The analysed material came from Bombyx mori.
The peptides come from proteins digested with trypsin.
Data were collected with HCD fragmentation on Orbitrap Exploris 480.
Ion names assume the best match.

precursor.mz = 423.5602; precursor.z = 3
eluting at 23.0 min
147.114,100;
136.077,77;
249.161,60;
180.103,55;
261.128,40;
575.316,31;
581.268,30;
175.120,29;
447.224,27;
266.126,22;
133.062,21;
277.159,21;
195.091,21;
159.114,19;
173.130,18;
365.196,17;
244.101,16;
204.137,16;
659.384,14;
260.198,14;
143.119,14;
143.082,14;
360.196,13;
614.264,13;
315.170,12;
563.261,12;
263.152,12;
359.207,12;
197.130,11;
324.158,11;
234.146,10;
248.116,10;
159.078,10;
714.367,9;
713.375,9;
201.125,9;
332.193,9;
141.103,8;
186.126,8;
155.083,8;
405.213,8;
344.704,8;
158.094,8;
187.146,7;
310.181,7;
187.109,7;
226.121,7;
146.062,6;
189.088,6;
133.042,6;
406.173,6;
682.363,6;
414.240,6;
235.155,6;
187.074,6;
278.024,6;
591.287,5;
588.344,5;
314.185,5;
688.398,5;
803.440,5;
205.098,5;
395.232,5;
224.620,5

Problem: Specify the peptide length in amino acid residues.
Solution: Length: 12 residues.

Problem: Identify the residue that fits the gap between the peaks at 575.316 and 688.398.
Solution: Subtraction gives 113.082, which matches the residue mass of leucine or isoleucine (L/I) (113.084).

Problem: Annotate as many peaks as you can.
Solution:
- y1, 147.114
- y2-H2O, 186.126
- y2-NH3, 187.109
- b2, 195.091
- y2, 204.137
- b5-H2O++, 224.620
- b3-H2O, 248.116
- b3, 266.126
- y3-H2O, 314.185
- y3-NH3, 315.170
- y3, 332.193
- y6++, 344.704
- b4, 365.196
- y4, 447.224
- b6-H2O, 563.261
- y5, 575.316
- b6, 581.268
- y6, 688.398
- y7, 803.440

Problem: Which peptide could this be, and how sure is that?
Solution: HGAVTDIKDQGK (secure)

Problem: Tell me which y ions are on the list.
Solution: y1, y2, y3, y4, y5, y6 and y7.

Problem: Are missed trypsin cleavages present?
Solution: 1 missed, following K8.